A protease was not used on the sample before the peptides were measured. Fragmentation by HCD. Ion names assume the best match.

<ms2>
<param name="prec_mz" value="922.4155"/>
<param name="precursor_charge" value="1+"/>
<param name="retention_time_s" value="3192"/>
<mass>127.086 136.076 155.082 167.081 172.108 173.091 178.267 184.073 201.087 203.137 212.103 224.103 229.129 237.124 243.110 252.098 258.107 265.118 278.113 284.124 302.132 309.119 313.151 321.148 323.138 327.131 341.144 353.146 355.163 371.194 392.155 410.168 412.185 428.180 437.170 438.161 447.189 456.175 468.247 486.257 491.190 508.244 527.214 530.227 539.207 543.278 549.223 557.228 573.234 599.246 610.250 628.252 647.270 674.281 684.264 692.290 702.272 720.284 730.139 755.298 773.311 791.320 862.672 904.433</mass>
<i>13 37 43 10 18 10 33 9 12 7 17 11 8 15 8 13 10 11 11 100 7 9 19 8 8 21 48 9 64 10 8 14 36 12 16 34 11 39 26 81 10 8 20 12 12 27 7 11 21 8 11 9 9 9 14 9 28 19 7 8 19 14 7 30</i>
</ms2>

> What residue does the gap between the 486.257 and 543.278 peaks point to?
gap=57.021; residue=glycine (G); residue mass=57.021

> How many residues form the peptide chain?
9 residues long.

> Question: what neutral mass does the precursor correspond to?
A neutral mass of 921.408 Da follows from (m/z − 1.00728) × 1.

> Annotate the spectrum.
Imm-Y 136.076 | y2 203.137 | internal GPG 212.103 | a2 237.124 | internal GEA 258.107 | b2 265.118 | internal PGE 284.124 | internal DGPG 327.131 | internal GPGE 341.144 | internal PGEA 355.163 | y4-H2O 371.194 | b4 437.170 | y5-H2O 468.247 | y5 486.257 | y6 543.278 | b6-H2O 573.234 | a7 692.290 | b7-H2O 702.272 | b7 720.284 | b8-H2O 773.311 | b8 791.320

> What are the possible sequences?
YTDGPGEAL
Match confidence: 99%
Other contenders: none close